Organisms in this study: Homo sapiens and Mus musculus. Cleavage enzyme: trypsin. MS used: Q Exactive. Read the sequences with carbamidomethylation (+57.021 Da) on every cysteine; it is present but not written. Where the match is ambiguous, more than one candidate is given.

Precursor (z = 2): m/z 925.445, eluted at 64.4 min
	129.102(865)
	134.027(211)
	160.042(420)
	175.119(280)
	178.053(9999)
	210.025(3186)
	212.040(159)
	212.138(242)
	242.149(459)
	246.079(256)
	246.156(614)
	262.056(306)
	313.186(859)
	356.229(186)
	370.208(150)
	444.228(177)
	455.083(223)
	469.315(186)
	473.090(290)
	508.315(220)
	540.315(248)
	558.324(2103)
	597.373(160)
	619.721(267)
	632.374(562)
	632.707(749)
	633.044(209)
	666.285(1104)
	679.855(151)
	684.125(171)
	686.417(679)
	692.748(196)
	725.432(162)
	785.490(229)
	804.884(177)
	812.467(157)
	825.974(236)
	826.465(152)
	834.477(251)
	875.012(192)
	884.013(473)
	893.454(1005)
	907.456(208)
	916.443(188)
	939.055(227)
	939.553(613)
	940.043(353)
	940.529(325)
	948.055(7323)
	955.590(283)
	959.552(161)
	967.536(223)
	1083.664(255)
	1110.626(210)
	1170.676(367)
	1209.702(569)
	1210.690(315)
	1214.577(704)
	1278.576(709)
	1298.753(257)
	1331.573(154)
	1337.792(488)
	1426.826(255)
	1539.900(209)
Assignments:
y1: 175.119
y2: 246.156
y10: 1278.576
y13++: 804.884
b2: 242.149
b3: 313.186
b4: 444.228
y10-CH4SO: 1214.577
precursor-CH4SO++: 893.454
precursor-H2O++: 916.443
Putative peptide: IQAMKPM(ox)TKEEWDAR, 90%
Bond coverage: 6 of 14; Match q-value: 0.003